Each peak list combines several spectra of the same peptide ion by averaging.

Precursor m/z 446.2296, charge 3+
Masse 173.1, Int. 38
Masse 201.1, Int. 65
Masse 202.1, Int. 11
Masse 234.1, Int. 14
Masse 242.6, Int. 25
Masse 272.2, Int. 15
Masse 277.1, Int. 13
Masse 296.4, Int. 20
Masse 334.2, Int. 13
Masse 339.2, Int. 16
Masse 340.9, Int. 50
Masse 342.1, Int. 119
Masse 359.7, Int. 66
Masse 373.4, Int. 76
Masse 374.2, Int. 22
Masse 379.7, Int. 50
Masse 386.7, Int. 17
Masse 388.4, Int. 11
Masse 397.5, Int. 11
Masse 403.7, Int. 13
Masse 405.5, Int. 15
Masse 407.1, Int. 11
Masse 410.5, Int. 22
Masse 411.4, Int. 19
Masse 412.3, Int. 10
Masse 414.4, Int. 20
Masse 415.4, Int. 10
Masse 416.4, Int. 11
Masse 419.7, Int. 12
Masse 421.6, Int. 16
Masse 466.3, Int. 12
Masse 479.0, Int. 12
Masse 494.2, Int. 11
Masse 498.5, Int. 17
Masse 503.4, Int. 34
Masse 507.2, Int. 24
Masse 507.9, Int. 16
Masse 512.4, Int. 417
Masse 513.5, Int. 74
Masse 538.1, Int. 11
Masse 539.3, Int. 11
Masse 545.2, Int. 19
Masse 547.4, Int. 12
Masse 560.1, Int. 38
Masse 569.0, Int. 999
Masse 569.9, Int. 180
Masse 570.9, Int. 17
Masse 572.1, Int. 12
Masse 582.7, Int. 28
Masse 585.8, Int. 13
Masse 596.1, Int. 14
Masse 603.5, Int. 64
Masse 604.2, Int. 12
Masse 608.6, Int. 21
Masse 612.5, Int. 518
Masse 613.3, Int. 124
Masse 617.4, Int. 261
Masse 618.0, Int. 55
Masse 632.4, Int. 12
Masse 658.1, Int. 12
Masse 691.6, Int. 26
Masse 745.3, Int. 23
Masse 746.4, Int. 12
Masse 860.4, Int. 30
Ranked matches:
1) LSIYDSSHSISK (prob. 0.99)
Bonds covered: 5 of 11
Source protein: Nucleoporin nup184 (nup184, Q9P7M8)
Peak identities: {"y10²⁺": 569.0, "y11²⁺": 612.5, "y9²⁺": 512.4, "y9³⁺": 342.1, "y7²⁺": 373.4, "b2": 201.1, "y10³⁺": 379.7, "a2": 173.1, "y9-H2O²⁺": 503.4, "y8": 860.4, "y7": 745.3, "y7+i": 746.4}

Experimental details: organism=Schizosaccharomyces pombe. Fragmentation by CID. Fragments were measured at unit resolution, so match them within 0.5 m/z.